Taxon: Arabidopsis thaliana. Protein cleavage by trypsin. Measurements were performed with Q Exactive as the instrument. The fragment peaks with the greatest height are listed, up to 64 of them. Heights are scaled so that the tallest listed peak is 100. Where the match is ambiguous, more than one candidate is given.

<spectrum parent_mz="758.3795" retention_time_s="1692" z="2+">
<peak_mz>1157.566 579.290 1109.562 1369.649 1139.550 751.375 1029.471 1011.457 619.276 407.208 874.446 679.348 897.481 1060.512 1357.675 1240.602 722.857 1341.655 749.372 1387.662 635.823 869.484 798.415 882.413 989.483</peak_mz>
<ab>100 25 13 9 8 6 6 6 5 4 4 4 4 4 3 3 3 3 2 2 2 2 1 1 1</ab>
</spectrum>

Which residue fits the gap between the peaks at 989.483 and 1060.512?
The gap equals 71.029 and corresponds to alanine (A), which has a residue mass of 71.037.

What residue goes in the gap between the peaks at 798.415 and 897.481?
Gap: 99.066 | Match: valine (V) | Residue mass: 99.068

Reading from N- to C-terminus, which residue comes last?
Lysine [K].

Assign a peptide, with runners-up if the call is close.
ASSIPADRVPDMEK
Posterior probability: 99%
Other candidates: n/a

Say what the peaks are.
- y10^2, 579.290
- y5, 619.276
- y11^2, 635.823
- y12^2, 679.348
- y13^2, 722.857
- precursor-H2O^2, 749.372
- b8, 798.415
- a9, 869.484
- y7, 874.446
- b9, 897.481
- y8, 989.483
- y9, 1060.512
- b11, 1109.562
- y10-H2O, 1139.550
- y10, 1157.566
- b12, 1240.602
- a13, 1341.655
- y12, 1357.675
- b13, 1369.649

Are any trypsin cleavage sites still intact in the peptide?
1 found, after R8.

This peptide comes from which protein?
Cytochrome b6-f complex iron-sulfur subunit, chloroplastic (petC, Q9ZR03), residues 51 to 64 (shared; other genes: 1).